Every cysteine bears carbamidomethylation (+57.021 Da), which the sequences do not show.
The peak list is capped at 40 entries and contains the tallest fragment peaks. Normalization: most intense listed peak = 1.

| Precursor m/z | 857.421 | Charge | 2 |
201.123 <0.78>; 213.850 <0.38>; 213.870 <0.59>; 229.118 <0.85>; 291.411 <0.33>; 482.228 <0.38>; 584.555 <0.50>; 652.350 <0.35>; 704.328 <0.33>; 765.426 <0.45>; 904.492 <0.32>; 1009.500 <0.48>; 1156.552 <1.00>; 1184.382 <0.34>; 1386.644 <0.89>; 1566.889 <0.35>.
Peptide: VEVTEFEDIK[Acetyl]SGYR
Confidence: 99%
Modifications: acetylation on K10 | Theoretical neutral mass: 1712.8257 Da | Intensity explained: 62% | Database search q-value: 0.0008 | Observed mass: 1712.827 Da
Peaks accounted for:
a_2	201.12
b_2	229.12
y_4	482.23
y_5	652.35
y_6	765.43
y_8	1009.50
y_9	1156.55
y_11	1386.64

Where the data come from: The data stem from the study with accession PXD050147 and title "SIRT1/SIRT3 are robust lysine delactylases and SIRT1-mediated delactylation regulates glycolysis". Derived from Homo sapiens. Digest: trypsin. The spectra come from Q Exactive HF, and fragmentation was by HCD.